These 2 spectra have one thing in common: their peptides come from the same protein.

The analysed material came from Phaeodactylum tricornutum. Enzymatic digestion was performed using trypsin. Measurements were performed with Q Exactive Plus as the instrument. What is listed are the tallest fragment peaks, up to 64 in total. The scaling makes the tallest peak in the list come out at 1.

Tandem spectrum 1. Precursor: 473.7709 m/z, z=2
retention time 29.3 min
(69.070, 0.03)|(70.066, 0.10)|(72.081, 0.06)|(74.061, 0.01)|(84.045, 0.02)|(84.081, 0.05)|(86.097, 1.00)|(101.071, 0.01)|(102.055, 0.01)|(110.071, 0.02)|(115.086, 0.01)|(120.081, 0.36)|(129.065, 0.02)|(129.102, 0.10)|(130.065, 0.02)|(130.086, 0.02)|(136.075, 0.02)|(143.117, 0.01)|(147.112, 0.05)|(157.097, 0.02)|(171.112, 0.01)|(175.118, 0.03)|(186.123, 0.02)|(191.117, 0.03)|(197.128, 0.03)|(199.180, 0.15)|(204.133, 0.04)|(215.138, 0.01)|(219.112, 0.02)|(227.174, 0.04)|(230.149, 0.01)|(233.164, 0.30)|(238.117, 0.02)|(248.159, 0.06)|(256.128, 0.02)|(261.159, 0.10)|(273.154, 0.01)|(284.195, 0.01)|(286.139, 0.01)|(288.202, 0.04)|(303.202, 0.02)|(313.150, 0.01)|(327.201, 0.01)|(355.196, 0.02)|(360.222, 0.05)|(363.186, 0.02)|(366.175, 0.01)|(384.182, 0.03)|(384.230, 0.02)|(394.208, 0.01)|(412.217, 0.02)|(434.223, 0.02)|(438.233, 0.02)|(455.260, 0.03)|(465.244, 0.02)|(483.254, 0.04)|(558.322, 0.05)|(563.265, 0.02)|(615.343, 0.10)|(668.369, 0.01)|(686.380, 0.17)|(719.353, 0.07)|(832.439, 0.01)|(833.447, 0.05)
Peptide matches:
- IFAGPTGVGK (99%)
Explained peaks: Imm-L/I at 86.097; Imm-F at 120.081; a(2) at 233.164; y(8) at 686.380; Imm-P at 70.066; b(2) at 261.159; y(1)-H2O at 129.102; y(7) at 615.343; Imm-V at 72.081; y(6) at 558.322; y(4) at 360.222; y(9) at 833.447; Imm-K-NH3 at 84.081; y(1) at 147.112; y(2) at 204.133; internal-FA-CO at 191.117; internal-PTGVG at 412.217; y(3) at 303.202; y(1)-NH3 at 130.086; internal-GV at 157.097; internal-GPT at 256.128; y(2)-H2O at 186.123; internal-AG at 129.065; internal-FA at 219.112; internal-GPT-H2O at 238.117; internal-PTGV at 355.196; internal-AG-CO at 101.071; y(8)-H2O at 668.369; internal-GPTG at 313.150; Imm-T at 74.061

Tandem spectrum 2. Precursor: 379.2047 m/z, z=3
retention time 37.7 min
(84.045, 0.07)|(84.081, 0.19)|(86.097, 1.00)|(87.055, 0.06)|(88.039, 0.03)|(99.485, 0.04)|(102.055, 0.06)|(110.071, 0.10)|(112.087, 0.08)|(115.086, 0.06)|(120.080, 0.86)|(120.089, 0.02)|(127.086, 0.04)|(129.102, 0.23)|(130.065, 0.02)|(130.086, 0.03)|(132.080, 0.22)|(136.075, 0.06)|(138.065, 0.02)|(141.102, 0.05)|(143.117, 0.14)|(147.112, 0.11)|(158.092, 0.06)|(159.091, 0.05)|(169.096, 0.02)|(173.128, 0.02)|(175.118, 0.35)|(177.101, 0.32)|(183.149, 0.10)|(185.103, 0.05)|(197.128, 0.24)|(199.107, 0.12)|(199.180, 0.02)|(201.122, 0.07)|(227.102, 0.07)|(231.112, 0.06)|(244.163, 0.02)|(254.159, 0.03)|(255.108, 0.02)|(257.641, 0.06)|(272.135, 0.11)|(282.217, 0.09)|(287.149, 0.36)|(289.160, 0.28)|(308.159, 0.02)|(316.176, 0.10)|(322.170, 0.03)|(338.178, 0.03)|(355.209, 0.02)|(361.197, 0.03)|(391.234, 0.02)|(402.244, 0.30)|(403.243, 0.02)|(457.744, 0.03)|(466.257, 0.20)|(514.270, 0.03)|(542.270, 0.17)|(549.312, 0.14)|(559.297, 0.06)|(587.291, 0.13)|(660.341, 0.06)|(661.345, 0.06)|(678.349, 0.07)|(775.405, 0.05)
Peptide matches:
- (cam)-FRPEFLNR (90%)
Explained peaks: Imm-L/I at 86.097; Imm-F at 120.080; y(1) at 175.118; a(1) at 177.101; y(3) at 402.244; y(2) at 289.160; y(7)^2+ at 466.257; y(4) at 549.312; b(4) at 587.291; internal-PE-CO at 199.107; y(2)-NH3 at 272.135; Imm-R-NH3 at 112.087; Imm-E-H2O at 84.045; internal-PE at 227.102; y(5) at 678.349; Imm-N at 87.055; y(1)-NH3 at 158.092; Imm-E at 102.055; y(5)-H2O at 660.341; a(4) at 559.297; y(6) at 775.405; y(7)-NH3^2+ at 457.744; internal-RP at 254.159; b(2) at 361.197

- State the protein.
  ATP-dependent clp protease ATP-binding subunit (clpC, A0A6B9XNB8).

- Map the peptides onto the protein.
  IFAGPTGVGK (557-566), FRPEFLNR (735-742).

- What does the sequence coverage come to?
  The peptides include 18 of the 926 residues of the protein (2%).